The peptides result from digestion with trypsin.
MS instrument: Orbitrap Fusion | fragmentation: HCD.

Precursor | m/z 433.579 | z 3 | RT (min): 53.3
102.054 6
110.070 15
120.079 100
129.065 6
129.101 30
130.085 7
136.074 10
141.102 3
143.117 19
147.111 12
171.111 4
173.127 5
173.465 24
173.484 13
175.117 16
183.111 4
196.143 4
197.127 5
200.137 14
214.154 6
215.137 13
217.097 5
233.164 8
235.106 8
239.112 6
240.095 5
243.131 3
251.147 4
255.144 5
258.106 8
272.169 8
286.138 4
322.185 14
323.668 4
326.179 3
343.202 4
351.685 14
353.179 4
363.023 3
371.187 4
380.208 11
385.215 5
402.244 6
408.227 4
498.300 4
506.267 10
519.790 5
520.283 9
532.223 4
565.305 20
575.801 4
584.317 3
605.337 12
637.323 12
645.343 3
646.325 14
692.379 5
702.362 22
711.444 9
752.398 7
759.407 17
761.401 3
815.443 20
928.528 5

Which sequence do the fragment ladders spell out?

The precursor appears at m/z 433.579 with charge 3+; its neutral mass is 1297.715 Da.

y series (read from the C-terminus; start 19.018, water plus a proton):
y1 175.117: +156.099 = R
y3 402.244: +227.127 = a gap that fits A + R, or L/I + N, or Q + V (order open)
y4 565.305: +163.061 = Y
y5 702.362: +137.057 = H
y6 815.443: +113.081 = L/I
y7 928.528: +113.085 = L/I
MH+ minus the last y ion: 370.19 = a gap, not read here

Stepping through the b ions from the N-terminus, beginning from a proton (1.007):
b2 243.131: +242.124 = a gap that fits E + L/I, or K + N (order open)
b3 371.187: +128.056 = Q

Sequence with mass gaps: [242.124]QLLHY[227.127]R. L stands for leucine or isoleucine, which have the same mass.

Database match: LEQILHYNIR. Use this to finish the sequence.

LE accounts for the 242.124 gap (calc. 242.127).
NI accounts for the 227.127 gap (calc. 227.127).
The whole peptide comes to 1297.714 Da, against 1297.715 measured.

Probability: 99%
Matched peaks: y1 (175.117); y3 (402.244); y4 (565.305); y5 (702.362); y5++ (351.685); y6 (815.443); y6++ (408.227); y7 (928.528); b2 (243.131); b3 (371.187); b8++ (506.267); y3-NH3 (385.215); y8-NH3++ (520.283); y9-H2O++ (584.317); b3-H2O (353.179); a2 (215.137); E immonium (102.054); H immonium (110.070); Y immonium (136.074)